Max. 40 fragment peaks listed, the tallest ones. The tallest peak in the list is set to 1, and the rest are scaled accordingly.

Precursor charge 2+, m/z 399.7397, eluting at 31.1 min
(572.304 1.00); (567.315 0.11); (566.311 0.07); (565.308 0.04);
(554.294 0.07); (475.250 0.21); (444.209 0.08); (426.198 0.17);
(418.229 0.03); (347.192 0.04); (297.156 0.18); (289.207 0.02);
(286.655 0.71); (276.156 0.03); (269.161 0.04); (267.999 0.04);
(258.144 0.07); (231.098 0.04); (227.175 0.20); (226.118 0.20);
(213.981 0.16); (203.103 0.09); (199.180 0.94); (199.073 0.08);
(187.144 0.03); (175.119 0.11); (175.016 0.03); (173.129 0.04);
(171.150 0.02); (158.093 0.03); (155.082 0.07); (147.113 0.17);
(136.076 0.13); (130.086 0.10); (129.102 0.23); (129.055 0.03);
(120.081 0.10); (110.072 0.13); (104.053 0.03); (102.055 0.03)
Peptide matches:
1. IIPGAAEK: 0.99
PTMs: none; Formula: C36H63N9O11; Monoisotopic mass: 797.4647 Da; Precursor mass error: +0.2 ppm; Explained intensity: 75%; Backbone bonds with an ion: 6 of 7; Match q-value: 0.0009; From protein: Septin-2 (Septin2, P42208); Location: 67-74; Taxon: Mus musculus; Observed mass: 797.465 Da; Residues whose order the peaks leave open: none
Peak annotations: {"y_6": 572.304, "a_2": 199.180, "y_6++": 286.655, "y_1-H2O": 129.102, "y_5": 475.250, "b_2": 227.175, "internal PGA": 226.118, "internal PGAA": 297.156, "internal PGAAE": 426.198, "y_1": 147.113, "y_1-NH3": 130.086, "internal PG": 155.082, "y_6-H2O": 554.294, "y_2-H2O": 258.144, "y_3": 347.192, "y_4": 418.229, "Imm-E": 102.055, "y_2": 276.156}

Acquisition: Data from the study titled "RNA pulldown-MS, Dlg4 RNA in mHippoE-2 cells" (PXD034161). This sample is of Mus musculus origin. The sample: strain: mHippoE-2; material: hippocampal cell line lysate; extract: RNA pulldown, streptavidin-agarose, biotin elution. The digesting enzyme was trypsin. Measured on Q Exactive HF.